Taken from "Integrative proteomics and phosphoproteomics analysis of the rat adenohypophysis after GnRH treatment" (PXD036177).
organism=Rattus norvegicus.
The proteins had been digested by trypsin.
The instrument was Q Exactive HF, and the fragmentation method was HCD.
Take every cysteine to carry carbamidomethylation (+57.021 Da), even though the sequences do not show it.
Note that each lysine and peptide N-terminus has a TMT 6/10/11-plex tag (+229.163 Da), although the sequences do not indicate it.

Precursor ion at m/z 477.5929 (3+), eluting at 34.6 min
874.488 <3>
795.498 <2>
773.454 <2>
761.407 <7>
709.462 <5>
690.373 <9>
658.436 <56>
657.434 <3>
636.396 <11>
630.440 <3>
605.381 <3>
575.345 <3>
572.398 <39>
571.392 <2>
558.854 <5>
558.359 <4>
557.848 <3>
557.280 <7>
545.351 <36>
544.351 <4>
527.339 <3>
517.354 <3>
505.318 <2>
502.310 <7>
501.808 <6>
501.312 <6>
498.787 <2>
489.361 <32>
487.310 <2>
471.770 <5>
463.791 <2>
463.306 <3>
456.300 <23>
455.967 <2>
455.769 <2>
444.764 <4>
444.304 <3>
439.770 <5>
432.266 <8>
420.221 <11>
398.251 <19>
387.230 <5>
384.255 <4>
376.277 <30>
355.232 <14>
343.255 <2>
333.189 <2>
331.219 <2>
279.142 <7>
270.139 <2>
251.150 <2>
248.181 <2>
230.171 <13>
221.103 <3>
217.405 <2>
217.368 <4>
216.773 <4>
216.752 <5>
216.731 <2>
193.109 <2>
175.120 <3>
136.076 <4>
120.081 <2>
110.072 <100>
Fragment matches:
110.072: Imm-H
175.120: y1
230.171: cleaved tag
270.139: y5-H2O 2+
279.142: y5 2+
331.219: b1
333.189: y3
420.221: y4
444.304: b2
557.280: y5
575.345: b3
690.373: b4
761.407: b5
874.488: b6
Putative peptide: TIMDALHSASR, confident, 99%
Formula: C57[13C]4H104N17[15N]O19S; Calculated monoisotopic mass: 1429.7550 Da; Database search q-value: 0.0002; Protein: Intraflagellar transport 74 homolog (Chlamydomonas) (Ift74, F7FIM8); Taxon: Rattus norvegicus; Neutral mass: 1429.757 Da; Order not shown by the fragments: A9-S10